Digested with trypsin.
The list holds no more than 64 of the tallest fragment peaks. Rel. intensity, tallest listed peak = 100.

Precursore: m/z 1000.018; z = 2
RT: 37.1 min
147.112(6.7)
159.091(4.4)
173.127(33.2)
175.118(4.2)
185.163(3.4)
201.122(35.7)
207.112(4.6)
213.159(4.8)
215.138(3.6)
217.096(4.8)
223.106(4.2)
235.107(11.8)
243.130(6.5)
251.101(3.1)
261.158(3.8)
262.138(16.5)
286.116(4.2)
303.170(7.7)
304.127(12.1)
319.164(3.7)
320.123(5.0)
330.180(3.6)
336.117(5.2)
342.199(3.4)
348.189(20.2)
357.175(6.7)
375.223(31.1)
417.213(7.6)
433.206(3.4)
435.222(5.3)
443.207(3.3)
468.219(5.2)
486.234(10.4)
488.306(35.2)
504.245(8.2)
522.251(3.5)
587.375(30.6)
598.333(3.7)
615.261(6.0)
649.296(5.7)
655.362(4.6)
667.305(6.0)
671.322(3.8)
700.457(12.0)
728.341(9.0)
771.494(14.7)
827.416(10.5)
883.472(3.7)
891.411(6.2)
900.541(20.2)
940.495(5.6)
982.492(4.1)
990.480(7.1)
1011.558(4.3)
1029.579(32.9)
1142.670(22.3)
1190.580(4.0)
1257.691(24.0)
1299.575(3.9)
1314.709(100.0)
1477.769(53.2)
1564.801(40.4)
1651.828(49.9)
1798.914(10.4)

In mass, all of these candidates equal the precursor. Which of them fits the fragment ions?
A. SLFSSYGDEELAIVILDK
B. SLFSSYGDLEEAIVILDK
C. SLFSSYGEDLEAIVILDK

Answer: B
Matches among the b and y ions: 19 for A, 21 for B and 19 for C.

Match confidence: 99%
Peak labels: {"147.112": "y(1)+", "173.127": "a(2)+", "185.163": "internal IV-CO", "201.122": "b(2)+", "207.112": "internal FS-CO", "213.159": "internal IV", "217.096": "internal FS-H2O", "223.106": "internal SY-CO", "235.107": "internal FS", "251.101": "internal SY", "261.158": "internal LF", "262.138": "y(2)+", "330.180": "b(3)-H2O+", "336.117": "internal YGD", "342.199": "internal ILD", "348.189": "b(3)+", "375.223": "y(3)+", "417.213": "b(4)-H2O+", "435.222": "b(4)+", "488.306": "y(4)+", "504.245": "b(5)-H2O+", "522.251": "b(5)+", "587.375": "y(5)+", "667.305": "b(6)-H2O+", "700.457": "y(6)+", "771.494": "y(7)+", "900.541": "y(8)+", "1011.558": "y(9)-H2O+", "1029.579": "y(9)+", "1142.670": "y(10)+", "1257.691": "y(11)+", "1299.575": "b(12)+", "1314.709": "y(12)+", "1477.769": "y(13)+", "1564.801": "y(14)+", "1651.828": "y(15)+", "1798.914": "y(16)+"}